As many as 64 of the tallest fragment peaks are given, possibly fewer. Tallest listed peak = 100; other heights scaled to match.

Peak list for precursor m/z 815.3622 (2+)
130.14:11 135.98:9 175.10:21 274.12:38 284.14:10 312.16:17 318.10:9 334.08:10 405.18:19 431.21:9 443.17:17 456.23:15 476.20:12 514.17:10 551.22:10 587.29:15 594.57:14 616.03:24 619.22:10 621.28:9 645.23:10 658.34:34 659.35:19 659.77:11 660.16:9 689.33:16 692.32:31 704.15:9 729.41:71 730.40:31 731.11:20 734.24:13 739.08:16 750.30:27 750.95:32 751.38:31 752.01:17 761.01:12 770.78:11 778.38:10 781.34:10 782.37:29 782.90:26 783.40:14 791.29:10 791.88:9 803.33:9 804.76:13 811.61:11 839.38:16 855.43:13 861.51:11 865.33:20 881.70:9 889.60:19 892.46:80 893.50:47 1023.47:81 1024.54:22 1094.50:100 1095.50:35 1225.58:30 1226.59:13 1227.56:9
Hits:
1. SGEMMAMYAANNIAR (confident)
Modifications: none; Monoisotopic mass: 1628.7109 Da; Error: -0.7 ppm; Matched intensity: 50%; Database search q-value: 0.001; Source protein: Nitrogenase iron protein (nifH, O34106); Observed mass: 1628.710 Da; Cleavage: one end was not made by the enzyme; Order not shown by the fragments: S1-E3, N11-A14
Peaks accounted for: 175.10 is y1 +R | 587.29 is y5 | 658.34 is y6 +A | 729.41 is y7 +A | 892.46 is y8 +Y | 1023.47 is y9 +M | 1094.50 is y10 +A | 1225.58 is y11 +M | 274.12 is b3 +SGE | 405.18 is b4 +M | 456.23 is y4-NH3 | 135.98 is immonium Y | 659.35 is y6 13C | 730.40 is y7 13C | 893.50 is y8 13C | 1024.54 is y9 13C | 1095.50 is y10 13C | 1226.59 is y11 13C

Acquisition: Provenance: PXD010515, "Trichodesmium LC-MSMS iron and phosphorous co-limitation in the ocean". Source species: Trichodesmium erythraeum IMS101. Recorded for this sample: strain: IMS101. Enzymatic digestion was performed using trypsin. The peptides were measured on Orbitrap Fusion. Low-resolution MS/MS; allow 0.5 m/z on fragment masses.